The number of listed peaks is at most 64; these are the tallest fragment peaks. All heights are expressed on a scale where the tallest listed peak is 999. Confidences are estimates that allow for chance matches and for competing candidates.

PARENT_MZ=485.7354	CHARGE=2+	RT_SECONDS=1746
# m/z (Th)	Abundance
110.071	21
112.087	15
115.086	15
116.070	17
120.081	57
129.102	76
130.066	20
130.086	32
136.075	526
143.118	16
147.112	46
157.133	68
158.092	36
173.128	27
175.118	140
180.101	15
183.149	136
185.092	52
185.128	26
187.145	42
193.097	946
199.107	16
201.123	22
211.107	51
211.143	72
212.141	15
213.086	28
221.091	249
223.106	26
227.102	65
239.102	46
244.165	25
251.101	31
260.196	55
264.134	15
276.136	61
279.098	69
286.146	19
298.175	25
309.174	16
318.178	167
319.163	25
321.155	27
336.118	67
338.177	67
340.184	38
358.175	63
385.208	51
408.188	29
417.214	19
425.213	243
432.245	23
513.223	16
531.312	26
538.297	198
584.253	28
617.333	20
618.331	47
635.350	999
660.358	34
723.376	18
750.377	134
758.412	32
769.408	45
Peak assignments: [(112.087, "immonium R-NH3"), (136.075, "immonium Y"), (158.092, "y1-NH3"), (173.128, "int. LS-CO"), (175.118, "y1"), (183.149, "int. PL-CO"), (185.092, "int. DP-CO"), (193.097, "a2"), (201.123, "int. LS"), (211.143, "int. PL"), (213.086, "int. DP"), (221.091, "b2"), (223.106, "int. SY-CO"), (251.101, "int. SY"), (279.098, "int. YD"), (298.175, "int. PLS"), (309.174, "y5-H2O 2+"), (318.178, "y5 2+"), (321.155, "y2-NH3"), (336.118, "b3"), (408.188, "y3-NH3"), (425.213, "y3"), (538.297, "y4"), (617.333, "y5-H2O"), (635.350, "y5"), (750.377, "y6")]
Best hit: GYDPLSYR (confidence 99%)
PTMs: none
Calculated monoisotopic mass: 969.4556 Da
Precursor error: +0.7 ppm
Share of listed intensity explained: 76%
Backbone bonds with an ion: 5 of 7
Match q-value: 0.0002
Order taken from the database: G1-Y2, S6-Y7

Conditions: Digested with trypsin. For these measurements the instrument was Q Exactive and fragmentation was done by HCD.